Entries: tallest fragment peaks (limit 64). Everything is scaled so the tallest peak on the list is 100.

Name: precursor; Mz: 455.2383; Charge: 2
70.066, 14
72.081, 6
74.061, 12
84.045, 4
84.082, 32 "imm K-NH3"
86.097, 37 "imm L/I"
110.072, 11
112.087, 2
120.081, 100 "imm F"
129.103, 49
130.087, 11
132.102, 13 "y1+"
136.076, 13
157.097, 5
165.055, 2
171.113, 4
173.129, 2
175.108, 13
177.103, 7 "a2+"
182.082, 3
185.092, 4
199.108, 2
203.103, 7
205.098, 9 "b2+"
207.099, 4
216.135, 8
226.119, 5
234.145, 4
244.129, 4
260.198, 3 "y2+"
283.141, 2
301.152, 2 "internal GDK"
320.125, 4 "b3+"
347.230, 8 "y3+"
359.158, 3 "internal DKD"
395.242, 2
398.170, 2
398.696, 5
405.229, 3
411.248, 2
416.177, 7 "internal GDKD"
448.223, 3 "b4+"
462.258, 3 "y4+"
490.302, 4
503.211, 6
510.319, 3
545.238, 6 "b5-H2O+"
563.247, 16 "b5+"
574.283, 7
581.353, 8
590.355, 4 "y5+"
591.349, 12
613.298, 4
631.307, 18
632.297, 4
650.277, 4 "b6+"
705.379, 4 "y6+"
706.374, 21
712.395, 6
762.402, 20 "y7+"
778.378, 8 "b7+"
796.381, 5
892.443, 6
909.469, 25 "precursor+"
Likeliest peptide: FGDKDSKL (99%)
Molecular formula: C40H64N10O14 | Monoisotopic mass: 908.4603 Da | Error: +1.9 ppm | Intensity explained: 50% | Bond coverage: 7 of 7 | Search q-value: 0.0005 | Source protein: Histone acetyltransferase KAT6A (KAT6A, Q92794)

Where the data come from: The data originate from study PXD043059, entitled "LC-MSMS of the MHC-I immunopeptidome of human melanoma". Biological source: Homo sapiens. Protease digestion: not performed. Instrument | orbitrap.